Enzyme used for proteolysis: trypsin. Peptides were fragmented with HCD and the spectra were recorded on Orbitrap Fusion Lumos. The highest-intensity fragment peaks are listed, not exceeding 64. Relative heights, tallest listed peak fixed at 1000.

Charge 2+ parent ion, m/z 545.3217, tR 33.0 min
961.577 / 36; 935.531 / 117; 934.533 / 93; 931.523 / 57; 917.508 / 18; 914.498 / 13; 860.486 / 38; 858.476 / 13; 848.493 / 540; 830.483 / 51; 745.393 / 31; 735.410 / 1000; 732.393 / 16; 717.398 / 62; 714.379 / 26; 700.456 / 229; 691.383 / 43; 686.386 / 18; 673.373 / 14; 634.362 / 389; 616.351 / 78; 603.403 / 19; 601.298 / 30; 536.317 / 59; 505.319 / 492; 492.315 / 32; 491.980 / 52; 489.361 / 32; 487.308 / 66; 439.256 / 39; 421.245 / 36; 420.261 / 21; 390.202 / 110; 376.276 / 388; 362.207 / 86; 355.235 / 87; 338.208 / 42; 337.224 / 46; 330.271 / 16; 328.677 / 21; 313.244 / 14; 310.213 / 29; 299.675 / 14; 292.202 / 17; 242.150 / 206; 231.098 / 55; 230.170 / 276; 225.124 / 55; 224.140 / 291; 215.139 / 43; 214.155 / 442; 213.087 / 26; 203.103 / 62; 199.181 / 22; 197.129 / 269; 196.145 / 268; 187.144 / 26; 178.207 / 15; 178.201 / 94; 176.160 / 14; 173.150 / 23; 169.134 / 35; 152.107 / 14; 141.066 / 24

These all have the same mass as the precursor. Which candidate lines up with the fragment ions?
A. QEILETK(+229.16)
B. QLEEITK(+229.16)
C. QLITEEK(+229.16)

The answer is C.

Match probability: 99%
Interpreted peaks:
- int(IT-CO), 187.144
- int(IT-H2O), 197.129
- int(TE-CO), 203.103
- int(TE-H2O), 213.087
- a2, 214.155
- int(IT), 215.139
- b2-H2O, 224.140
- b2-NH3, 225.124
- whole tag, 230.170
- int(TE), 231.098
- b2, 242.150
- b3-H2O, 337.224
- b3-NH3, 338.208
- b3, 355.235
- y1, 376.276
- b4-NH3, 439.256
- y2-H2O, 487.308
- y2, 505.319
- parent-H2O^2, 536.317
- y3-H2O, 616.351
- y3, 634.362
- y4-H2O, 717.398
- y4, 735.410
- y5-H2O, 830.483
- y5, 848.493
- y6, 961.577